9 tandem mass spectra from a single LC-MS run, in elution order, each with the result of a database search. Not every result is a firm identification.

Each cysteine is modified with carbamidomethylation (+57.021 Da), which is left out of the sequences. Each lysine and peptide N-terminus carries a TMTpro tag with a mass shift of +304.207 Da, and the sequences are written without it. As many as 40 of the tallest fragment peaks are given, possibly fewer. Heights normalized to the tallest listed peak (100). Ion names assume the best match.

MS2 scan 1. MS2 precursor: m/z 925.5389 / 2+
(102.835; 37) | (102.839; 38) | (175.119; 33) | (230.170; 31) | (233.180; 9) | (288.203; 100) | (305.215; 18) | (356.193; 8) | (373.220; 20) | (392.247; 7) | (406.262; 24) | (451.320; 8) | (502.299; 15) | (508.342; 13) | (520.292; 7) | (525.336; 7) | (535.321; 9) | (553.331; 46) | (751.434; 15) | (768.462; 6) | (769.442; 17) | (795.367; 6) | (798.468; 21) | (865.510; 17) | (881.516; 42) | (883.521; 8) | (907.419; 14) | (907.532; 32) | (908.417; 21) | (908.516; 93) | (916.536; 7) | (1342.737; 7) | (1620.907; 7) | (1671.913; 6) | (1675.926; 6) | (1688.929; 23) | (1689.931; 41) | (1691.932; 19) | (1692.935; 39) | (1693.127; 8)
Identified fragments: y1 +K (451.320) | y2 +G (508.342) | b1 +S (392.247) | b2-H2O (502.299) | precursor-NH3 2+ (916.536) | cleaved tag (305.215)
Candidate: SQMKEEGK selected as M+1, 50%; alternatively anything else, 50%

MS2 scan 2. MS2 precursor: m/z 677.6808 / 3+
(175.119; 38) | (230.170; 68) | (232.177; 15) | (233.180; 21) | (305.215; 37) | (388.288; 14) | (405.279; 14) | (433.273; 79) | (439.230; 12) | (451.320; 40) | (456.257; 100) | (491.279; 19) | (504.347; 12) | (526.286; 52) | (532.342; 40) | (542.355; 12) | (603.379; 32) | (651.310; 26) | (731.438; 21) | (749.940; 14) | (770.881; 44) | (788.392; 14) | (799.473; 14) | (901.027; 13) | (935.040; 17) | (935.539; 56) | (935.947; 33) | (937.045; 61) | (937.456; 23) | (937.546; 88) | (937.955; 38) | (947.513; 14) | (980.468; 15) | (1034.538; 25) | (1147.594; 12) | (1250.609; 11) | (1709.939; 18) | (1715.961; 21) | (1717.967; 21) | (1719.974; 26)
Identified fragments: y1 +R (175.119) | y4 +PPS (456.257) | y9 2+ (526.286) | y13 2+ (770.881) | b2 +AD (491.279) | b3 +C (651.310) | b6 +ISE (980.468) | b11 2+ (788.392) | y4-NH3 (439.230) | y9-NH3 (1034.538) | y11-NH3 (1250.609) | cleaved tag (305.215)
Candidate: ADCISEPVNREPPSR, 90%

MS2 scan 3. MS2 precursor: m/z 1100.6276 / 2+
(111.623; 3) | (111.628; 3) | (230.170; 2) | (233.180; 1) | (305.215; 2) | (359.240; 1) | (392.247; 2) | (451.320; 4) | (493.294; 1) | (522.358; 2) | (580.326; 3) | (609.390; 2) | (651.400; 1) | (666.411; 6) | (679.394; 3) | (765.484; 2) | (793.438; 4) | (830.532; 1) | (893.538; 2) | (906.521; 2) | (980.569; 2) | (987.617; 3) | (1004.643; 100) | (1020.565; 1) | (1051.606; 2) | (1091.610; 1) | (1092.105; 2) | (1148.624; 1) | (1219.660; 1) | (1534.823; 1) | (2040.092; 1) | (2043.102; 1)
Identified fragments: y1 +K (451.320) | y2 +A (522.358) | y3 +S (609.390) | y4 +G (666.411) | y5 +V (765.484) | y7 +GA (893.538) | y8 +S (980.569) | y9 +A (1051.606) | b1 +S (392.247) | b2 +T (493.294) | b3 +S (580.326) | b4 +V (679.394) | b5 +N (793.438) | b6 +L (906.521) | b7 +N (1020.565) | b8 +Q (1148.624) | b9 +A (1219.660) | a4 (651.400) | precursor-NH3 2+ (1091.610) | cleaved tag (305.215) | precursor-NH3 2+ 13C (1092.105)
Candidate: STSVNLNQASGAVGSAK selected as M+1, 90%

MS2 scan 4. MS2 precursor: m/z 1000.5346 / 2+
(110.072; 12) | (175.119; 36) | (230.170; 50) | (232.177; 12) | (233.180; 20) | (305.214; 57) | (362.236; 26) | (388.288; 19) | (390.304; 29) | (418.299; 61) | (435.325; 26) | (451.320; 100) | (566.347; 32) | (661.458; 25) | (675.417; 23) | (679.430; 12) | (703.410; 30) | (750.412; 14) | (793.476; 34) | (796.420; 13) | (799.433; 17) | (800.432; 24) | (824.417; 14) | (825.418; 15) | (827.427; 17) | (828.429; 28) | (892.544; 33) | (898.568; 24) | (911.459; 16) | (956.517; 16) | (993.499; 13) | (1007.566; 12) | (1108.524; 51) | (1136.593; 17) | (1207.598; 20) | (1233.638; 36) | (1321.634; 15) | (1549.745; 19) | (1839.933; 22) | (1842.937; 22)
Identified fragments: y1 +K (451.320) | y2 +D (566.347) | y3 +L (679.430) | y4 +N (793.476) | y5 +V (892.544) | y6 +D (1007.566) | b1 +I (418.299) | b3 +W(diox)N (750.412) | b5 +NE (993.499) | b6 +D (1108.524) | b7 +V (1207.598) | b8 +N (1321.634) | b10 +LD (1549.745) | y8-NH3 (1233.638) | a1 (390.304) | cleaved tag (305.214)
Candidate: IW(diox)NNEDVNLDK, 90%

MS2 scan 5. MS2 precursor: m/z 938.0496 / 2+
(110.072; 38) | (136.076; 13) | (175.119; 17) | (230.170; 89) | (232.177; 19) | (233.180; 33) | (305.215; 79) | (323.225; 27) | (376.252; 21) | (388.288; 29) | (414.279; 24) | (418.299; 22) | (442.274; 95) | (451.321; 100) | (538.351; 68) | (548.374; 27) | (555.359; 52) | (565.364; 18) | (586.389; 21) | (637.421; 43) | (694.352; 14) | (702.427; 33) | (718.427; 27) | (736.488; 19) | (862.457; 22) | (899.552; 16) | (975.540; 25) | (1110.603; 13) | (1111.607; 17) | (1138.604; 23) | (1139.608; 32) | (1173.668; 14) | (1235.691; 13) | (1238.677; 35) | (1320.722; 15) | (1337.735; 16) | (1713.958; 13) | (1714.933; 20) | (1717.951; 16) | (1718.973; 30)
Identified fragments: y1 +K (451.321) | y2 +S (538.351) | y3 +V (637.421) | y4 +V (736.488) | y5 +Y (899.552) | b1 +H (442.274) | b2 +L (555.359) | b3 +F (702.427) | b4 +C (862.457) | b5 +L (975.540) | b6 +Y (1138.604) | a1 (414.279) | a6 (1110.603) | imm. H (110.072) | imm. Y (136.076) | cleaved tag (305.215) | a6 13C (1111.607) | b6 13C (1139.608)
Candidate: HLFCLYVVSK selected as M+1, 99%

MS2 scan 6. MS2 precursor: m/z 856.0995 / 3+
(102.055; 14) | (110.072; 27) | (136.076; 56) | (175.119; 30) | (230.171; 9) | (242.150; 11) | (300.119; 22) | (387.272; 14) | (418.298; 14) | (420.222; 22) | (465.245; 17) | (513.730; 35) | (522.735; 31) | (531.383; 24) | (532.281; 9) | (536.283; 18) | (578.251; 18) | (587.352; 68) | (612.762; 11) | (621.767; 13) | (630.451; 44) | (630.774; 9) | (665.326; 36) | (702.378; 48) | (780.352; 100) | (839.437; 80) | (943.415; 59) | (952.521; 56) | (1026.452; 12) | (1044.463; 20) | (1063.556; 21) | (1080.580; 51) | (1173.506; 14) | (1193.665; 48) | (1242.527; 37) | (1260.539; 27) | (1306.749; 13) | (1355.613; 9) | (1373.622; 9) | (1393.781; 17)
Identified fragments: y1 +R (175.119) | y3 +IV (387.272) | y5 +AE (587.352) | y6 +D (702.378) | y7 +H (839.437) | y7 2+ (420.222) | y8 +L (952.521) | y9 +Q (1080.580) | y10 +L (1193.665) | y11 +L (1306.749) | y12 +S (1393.781) | b1 +C (465.245) | b2 +A (536.283) | b3 +E (665.326) | b4 +D (780.352) | b5 +Y (943.415) | b6 +T (1044.463) | b7 +E (1173.506) | b8 +S (1260.539) | b9 +L (1373.622) | y9-NH3 (1063.556) | y9-NH3 2+ (532.281) | b6-H2O (1026.452) | b8-H2O (1242.527) | b9-H2O (1355.613) | internal-LQ (242.150) | imm. E (102.055) | imm. H (110.072) | imm. Y (136.076)
Candidate: CAEDYTESLLQLHDAEIVR, 99%

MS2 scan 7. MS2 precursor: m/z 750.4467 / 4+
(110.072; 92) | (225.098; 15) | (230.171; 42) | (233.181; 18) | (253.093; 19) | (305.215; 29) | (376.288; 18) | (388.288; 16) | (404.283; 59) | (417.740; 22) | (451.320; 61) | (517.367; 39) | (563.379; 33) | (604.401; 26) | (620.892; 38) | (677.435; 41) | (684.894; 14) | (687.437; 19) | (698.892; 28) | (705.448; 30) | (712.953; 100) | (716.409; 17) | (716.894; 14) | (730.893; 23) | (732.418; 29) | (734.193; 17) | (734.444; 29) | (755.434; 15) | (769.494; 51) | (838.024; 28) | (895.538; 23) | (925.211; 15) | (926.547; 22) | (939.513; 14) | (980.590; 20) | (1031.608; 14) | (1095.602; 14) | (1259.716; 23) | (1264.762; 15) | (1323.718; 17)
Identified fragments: y1 +K (451.320) | y4 2+ +EIK (563.379) | y5 2+ +D (620.892) | y6 2+ +L (677.435) | y7 2+ +A (712.953) | y8 2+ +L (769.494) | y9 2+ +H (838.024) | y10 2+ +D (895.538) | y12 2+ +GI (980.590) | b1 +V (404.283) | b2 +I (517.367) | b3 +S (604.401) | b4 +T (705.448) | b6 +M(ox)S (939.513) | b8 +VG (1095.602) | b10 +ID (1323.718) | b11 2+ +H (730.893) | b4-H2O (687.437) | b8-CH4SO (1031.608) | b10-CH4SO (1259.716) | a1 (376.288) | precursor-CH4SO 4+ (734.193) | internal-DH-CO (225.098) | internal-DH (253.093) | imm. H (110.072) | cleaved tag (305.215) | precursor-CH4SO 4+ 13C (734.444)
Candidate: VISTM(ox)SVGIDHLALDEIKK selected as M+1, 99%

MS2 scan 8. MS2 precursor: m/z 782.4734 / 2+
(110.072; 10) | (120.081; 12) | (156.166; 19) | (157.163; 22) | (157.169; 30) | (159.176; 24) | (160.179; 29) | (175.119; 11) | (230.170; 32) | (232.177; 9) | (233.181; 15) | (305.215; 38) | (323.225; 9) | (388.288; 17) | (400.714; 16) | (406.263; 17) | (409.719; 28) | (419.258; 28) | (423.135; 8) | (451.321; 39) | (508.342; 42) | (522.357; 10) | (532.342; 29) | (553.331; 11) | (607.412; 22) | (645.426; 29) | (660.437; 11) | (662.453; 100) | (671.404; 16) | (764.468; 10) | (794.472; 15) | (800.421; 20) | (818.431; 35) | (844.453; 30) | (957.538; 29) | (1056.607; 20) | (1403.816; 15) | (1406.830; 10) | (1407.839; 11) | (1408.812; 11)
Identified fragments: y1 +K (451.321) | y2 +G (508.342) | y3 +V (607.412) | b1 +T (406.263) | b2 +F (553.331) | b4 +TW(kyn) (844.453) | b5 +L (957.538) | b6 +V (1056.607) | imm. F (120.081) | cleaved tag (305.215)
Candidate: TFTW(kyn)LVGK, 90%

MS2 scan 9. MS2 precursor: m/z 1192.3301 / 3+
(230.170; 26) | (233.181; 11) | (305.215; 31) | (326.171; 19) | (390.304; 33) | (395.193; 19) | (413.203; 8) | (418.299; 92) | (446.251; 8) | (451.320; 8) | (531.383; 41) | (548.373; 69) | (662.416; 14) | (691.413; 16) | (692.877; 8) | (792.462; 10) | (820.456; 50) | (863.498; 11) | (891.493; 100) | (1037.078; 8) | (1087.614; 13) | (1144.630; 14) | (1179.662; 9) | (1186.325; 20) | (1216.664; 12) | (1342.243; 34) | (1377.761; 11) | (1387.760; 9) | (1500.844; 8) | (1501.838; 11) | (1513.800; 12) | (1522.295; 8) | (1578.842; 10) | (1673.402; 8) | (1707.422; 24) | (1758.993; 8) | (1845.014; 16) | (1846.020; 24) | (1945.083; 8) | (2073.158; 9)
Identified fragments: y1 +K (451.320) | y2 +P (548.373) | y3 +N (662.416) | y8 (1144.630) | y10 +SR (1387.760) | y11 +I (1500.844) | y15 (1845.014) | y17 2+ +Q(deam)V (1037.078) | y20 2+ +SVV (1179.662) | y23 2+ +PVE (1342.243) | y24 2+ +A (1377.761) | y26 2+ +CE (1522.295) | y27 2+ +L (1578.842) | b1 +I (418.299) | b2 +L (531.383) | b3 +C (691.413) | b4 +E (820.456) | b5 +A (891.493) | b7 +PV (1087.614) | b8 +E (1216.664) | b11 +SVV (1501.838) | b26 2+ (1513.800) | a1 (390.304) | a4 (792.462) | a5 (863.498) | precursor-NH3 3+ (1186.325) | internal-PVE (326.171) | internal-PVES (413.203) | cleaved tag (305.215) | y15 13C (1846.020)
Candidate: ILCEAPVESVVQ(deam)VSGTVISRPAGQENPK selected as M+1, 60%; alternatively ILCEAPVESVVQVSGTVISRPAGQENPK selected as M+2, 25%
The 1 Da shift has two readings: isotope or deamidation.

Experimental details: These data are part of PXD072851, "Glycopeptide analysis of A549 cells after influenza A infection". Sample details: organism: Homo sapiens; influenza A virus; strain: A549; material: cells; fraction: F14. Protein cleavage by trypsin. Fragmentation = HCD.